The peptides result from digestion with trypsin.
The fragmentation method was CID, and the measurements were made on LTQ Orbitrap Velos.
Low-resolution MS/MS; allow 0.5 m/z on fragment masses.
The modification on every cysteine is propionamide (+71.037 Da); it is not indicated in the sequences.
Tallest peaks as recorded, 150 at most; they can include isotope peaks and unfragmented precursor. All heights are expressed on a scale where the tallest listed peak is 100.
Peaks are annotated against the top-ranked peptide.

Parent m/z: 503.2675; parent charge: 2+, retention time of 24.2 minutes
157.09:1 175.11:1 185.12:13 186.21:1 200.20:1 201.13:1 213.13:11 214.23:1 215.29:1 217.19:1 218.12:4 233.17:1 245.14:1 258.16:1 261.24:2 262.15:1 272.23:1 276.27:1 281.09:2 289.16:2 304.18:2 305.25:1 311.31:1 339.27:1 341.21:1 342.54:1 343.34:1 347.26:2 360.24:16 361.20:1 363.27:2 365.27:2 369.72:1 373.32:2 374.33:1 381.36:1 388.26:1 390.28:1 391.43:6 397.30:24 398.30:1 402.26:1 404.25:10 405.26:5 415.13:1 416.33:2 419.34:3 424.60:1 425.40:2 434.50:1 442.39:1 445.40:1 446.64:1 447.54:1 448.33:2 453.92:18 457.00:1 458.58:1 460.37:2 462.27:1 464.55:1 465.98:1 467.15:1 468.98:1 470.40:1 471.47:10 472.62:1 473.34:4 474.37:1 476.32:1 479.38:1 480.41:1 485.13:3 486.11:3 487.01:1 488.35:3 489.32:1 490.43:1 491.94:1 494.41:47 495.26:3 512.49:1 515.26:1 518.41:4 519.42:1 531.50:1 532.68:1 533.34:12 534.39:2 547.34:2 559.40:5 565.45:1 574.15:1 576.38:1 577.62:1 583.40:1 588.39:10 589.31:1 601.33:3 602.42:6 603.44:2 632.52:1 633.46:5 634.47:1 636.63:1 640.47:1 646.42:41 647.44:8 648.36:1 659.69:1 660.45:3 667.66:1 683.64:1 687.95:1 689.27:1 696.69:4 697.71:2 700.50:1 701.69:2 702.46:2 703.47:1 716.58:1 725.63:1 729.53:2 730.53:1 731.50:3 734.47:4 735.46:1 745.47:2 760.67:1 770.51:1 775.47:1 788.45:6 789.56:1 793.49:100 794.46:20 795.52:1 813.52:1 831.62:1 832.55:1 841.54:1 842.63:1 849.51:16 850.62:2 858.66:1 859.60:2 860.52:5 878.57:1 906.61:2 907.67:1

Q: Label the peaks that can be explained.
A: 218.12 [y2 +AK], 347.26 [y3 +E], 404.25 [y4 +G], 533.34 [y5 +E], 646.42 [y6 +I], 793.49 [y7 +M[Oxidation]], 397.30 [y7++], 906.61 [y8 +I], 453.92 [y8++], 213.13 [b2 +VI], 360.24 [b3 +M[Oxidation]], 473.34 [b4 +I], 602.42 [b5 +E], 788.45 [b7 +GE], 859.60 [b8 +A], 185.12 [a2], 494.41 [p-H2O++], 361.20 [b3 isotope], 474.37 [b4 isotope], 534.39 [y5 isotope], 603.44 [b5 isotope], 647.44 [y6 isotope], 789.56 [b7 isotope], 794.46 [y7 isotope], 907.67 [y8 isotope]

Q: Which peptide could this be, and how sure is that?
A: VIM[Oxidation]IEGEAK 99%

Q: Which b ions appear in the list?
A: b2, b3, b4, b5, b7 and b8.

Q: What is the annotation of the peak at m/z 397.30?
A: Peak m/z 397.30 -> y7++: the last 7 residues (MIEGEAK), charge 2+.

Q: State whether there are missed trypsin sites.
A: Count: 0.